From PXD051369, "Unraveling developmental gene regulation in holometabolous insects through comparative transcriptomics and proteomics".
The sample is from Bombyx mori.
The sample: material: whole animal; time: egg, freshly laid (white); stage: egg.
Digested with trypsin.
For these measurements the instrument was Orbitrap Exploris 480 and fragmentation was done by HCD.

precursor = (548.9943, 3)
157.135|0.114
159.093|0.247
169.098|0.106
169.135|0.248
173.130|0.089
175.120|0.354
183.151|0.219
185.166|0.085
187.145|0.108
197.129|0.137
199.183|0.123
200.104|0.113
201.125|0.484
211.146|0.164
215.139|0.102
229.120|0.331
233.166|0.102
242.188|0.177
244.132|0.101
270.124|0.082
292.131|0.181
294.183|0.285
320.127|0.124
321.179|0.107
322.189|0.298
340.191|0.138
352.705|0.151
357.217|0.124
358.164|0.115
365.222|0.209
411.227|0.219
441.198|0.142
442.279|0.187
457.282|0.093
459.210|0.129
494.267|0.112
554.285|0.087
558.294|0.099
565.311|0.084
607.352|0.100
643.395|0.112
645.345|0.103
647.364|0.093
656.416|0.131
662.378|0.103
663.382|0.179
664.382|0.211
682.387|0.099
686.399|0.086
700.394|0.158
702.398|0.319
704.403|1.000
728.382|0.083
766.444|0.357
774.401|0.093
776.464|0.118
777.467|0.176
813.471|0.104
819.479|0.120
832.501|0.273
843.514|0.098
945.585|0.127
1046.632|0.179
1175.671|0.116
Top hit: IKDLETLKPLEAFK
How sure: confident, 99%
Chemical formula: C77H129N17O22
Error: +6.8 ppm
Bond coverage: 12 of 13
Order not shown by the fragments: F13-K14
Interpreted peaks:
ion	m/z
y6	704.403
y13++	766.444
y12++	702.398
y2	294.183
y7	832.501
internal PLEA	411.227
y3	365.222
y9	1046.632
b2	242.188
b6	700.394
y6++	352.705
b3-NH3	340.191
internal DLET	459.210
y8	945.585
b3	357.217
y10	1175.671
internal DLE	358.164
y4	494.267
b7	813.471
y5	607.352
internal PLEAF	558.294
b6-H2O	682.387
y6-H2O	686.399